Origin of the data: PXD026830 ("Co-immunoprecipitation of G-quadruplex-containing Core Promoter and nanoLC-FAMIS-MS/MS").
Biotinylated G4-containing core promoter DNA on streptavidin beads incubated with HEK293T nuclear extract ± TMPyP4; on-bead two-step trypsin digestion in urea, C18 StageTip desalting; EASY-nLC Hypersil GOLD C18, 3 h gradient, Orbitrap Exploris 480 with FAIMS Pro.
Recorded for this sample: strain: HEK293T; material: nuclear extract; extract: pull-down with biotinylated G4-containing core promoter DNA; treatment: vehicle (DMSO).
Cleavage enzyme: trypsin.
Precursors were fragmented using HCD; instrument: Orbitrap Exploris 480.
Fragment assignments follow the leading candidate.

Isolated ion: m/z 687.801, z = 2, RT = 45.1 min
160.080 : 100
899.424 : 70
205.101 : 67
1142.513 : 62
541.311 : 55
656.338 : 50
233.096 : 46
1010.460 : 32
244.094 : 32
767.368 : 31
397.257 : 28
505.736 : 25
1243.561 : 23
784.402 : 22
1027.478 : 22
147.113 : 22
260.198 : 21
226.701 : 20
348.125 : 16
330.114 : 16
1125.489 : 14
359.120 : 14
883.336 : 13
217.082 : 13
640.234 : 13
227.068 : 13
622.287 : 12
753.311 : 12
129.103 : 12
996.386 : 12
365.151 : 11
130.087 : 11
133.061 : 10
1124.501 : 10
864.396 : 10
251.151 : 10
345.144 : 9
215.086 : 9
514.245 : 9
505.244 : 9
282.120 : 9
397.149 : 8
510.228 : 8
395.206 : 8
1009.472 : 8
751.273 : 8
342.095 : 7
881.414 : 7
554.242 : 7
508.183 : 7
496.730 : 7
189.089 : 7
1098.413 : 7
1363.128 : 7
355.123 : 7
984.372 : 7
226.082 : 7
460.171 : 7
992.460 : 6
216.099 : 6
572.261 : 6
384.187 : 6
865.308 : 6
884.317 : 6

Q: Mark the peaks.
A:
mz,ion
147.113,y1 +K
260.198,y2 +I
397.257,y3 +H
541.311,y5 +GS
656.338,y6 +D
784.402,y7 +Q
899.424,y8 +D
1027.478,y9 +Q
514.245,y9^2
1142.513,y10 +D
1243.561,y11 +T
622.287,y11^2
233.096,b2 +MT
348.125,b3 +D
129.103,y1-H2O
130.087,y1-NH3
767.368,y7-NH3
384.187,y7-NH3^2
881.414,y8-H2O
1009.472,y9-H2O
1010.460,y9-NH3
505.244,y9-H2O^2
505.736,y9-NH3^2
1124.501,y10-H2O
1125.489,y10-NH3
215.086,b2-H2O
330.114,b3-H2O
205.101,a2
189.089,int TD-CO
216.099,int DQ-CO
217.082,int TD
244.094,int DQ
251.151,int HI
282.120,int GSH
345.144,int TDQ
359.120,int DQD
395.206,int GSHI
397.149,int DGSH
460.171,int TDQD

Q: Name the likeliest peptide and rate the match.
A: MTDQDQDGSHIK [confident]

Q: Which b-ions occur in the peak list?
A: b2 and b3.

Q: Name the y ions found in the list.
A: y1, y2, y3, y5, y6, y7, y8, y9, y10 and y11.

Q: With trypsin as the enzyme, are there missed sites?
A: None.